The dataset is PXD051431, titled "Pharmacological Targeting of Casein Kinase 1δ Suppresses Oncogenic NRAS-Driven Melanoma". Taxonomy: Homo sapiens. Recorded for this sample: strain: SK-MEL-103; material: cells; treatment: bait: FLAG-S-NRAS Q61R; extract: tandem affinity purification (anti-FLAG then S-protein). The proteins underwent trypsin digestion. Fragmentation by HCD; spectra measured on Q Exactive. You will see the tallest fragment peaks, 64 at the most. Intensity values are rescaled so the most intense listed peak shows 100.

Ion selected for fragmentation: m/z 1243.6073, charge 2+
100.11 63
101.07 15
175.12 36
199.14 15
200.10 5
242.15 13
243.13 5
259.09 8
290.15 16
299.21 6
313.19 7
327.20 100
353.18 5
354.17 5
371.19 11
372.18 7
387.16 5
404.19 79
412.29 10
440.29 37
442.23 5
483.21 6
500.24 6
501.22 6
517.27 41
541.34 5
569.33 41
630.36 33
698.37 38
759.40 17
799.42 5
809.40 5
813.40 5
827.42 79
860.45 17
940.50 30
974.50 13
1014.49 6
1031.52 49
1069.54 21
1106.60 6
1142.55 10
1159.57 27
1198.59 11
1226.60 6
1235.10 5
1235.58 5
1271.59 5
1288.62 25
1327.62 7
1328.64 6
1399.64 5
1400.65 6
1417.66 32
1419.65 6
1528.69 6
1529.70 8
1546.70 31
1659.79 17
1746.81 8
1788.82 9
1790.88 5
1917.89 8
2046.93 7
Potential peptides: none found
Precursor neutral mass: 2485.200 Da